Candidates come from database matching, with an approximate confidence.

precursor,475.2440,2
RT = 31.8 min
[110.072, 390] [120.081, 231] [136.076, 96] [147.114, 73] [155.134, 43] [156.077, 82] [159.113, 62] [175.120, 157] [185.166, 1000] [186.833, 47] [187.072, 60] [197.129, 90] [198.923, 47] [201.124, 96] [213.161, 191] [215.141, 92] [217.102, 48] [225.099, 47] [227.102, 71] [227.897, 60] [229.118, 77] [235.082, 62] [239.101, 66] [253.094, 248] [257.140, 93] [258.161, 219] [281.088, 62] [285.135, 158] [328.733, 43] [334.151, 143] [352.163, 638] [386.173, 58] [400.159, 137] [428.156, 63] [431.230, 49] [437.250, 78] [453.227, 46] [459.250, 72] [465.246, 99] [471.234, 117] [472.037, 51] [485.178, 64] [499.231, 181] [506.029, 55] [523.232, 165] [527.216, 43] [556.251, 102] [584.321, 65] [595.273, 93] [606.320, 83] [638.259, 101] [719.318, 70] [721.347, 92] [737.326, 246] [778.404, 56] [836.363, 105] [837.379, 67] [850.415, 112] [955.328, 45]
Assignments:
* 110.072 = H immonium
* 120.081 = F immonium
* 136.076 = Y immonium
* 185.166 = a2
* 213.161 = b2
* 239.101 = y2
* 352.163 = internal VDH
* 386.173 = y3
* 465.246 = internal LVDH
* 499.231 = internal VDHF
* 523.232 = y4
* 638.259 = y5
* 719.318 = y6-H2O
* 737.326 = y6
* 850.415 = y7
Rank 1: VLVDHFGY (very high, 99%)
Chemical formula: C46H64N10O12
Matched intensity: 50%
Cleavages seen: 6 of 7
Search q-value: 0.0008
Observed mass: 948.473 Da
Peptide ends: one end was not made by the enzyme

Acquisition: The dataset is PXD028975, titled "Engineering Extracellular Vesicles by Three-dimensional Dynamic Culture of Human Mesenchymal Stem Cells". The specimen is from Homo sapiens. Conditions of this sample: strain: primary bone marrow mesenchymal stem cells; material: extracellular vesicles from conditioned medium; treatment: 3D dynamic aggregate culture; medium: alpha-MEM with 10% EV-depleted fetal bovine serum; extract: PEG precipitation, S-trap digest, high pH reversed-phase fractionation. The digestion used trypsin. Analysis was carried out on Q Exactive HF.